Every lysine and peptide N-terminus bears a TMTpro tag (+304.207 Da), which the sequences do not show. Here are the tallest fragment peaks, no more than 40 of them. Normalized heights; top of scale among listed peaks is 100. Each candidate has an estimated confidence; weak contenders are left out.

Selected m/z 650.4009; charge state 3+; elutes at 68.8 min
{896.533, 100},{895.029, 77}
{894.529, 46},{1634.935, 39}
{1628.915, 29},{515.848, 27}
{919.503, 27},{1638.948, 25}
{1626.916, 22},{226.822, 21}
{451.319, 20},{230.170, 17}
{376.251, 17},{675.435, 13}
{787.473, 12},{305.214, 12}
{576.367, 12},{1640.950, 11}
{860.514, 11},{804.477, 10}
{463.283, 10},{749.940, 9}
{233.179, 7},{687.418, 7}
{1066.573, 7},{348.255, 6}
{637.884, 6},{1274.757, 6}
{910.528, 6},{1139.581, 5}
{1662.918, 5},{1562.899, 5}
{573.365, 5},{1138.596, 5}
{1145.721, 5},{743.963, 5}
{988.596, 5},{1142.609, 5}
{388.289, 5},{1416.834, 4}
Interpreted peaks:
451.319: y1
515.848: y3++
1145.721: y4
573.365: y4++
1274.757: y5
637.884: y5++
687.418: y6++
743.963: y7++
787.473: y8++
376.251: b1
463.283: b2
576.367: b3
675.435: b4
804.477: b5
919.503: b6
1066.573: b7
749.940: b8++
348.255: a1
305.214: whole tag
Assignment: ASLVEDFKK, high, 99%
Mods: only the fixed ones
Formula: C71[13C]21H152N14[15N]6O24
Bond coverage: 8 of 8
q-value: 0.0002
Protein: Trigger factor (tig, Q6MH01)
Organism: Bdellovibrio bacteriovorus
Order not fixed by the main ion series: none

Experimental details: This one is from Bdellovibrio bacteriovorus HD100. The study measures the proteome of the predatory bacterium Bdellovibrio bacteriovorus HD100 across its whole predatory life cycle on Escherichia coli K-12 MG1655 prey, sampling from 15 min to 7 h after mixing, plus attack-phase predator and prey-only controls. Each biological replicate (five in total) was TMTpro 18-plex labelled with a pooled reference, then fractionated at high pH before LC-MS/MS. Sample details: strain: HD100 and K-12 MG1655; material: cell pellet; genotype: wild type; medium: Ca/HEPES buffer. Proteins were digested with trypsin. Instrument = Orbitrap Fusion Lumos.